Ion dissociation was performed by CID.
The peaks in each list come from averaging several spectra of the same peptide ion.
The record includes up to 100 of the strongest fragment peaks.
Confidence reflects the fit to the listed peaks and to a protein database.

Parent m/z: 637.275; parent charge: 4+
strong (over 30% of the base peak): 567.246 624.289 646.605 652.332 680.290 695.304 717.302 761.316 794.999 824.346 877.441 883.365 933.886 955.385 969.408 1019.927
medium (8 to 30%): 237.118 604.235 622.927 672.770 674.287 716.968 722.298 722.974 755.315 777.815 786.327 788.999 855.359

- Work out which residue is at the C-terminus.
  The residue is arginine (R).

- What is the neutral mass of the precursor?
  Multiplying (m/z − 1.00728) by 4 gives a neutral mass of 2545.071 Da.

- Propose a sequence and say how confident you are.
  1. YTDQTATGHQVHDHMEQSSSMR (0.99)

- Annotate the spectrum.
  a2 (237.118); y5 (567.246); y10++ (604.235); y16+++ (622.927); y17+++ (646.605); y11++ (672.770); y6 (695.304); y12++ (722.298); y19+++ (722.974); y20+++ (761.316); y13-NH3++ (777.815); y13++ (786.327); y21+++ (794.999); y7 (824.346); y15++ (883.365); y16++ (933.886); y8 (955.385); y17++ (969.408); y18++ (1019.927)

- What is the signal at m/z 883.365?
  For m/z 883.365, the assignment is y15++: the last 15 residues (GHQVHDHMEQSSSMR), charge 2+.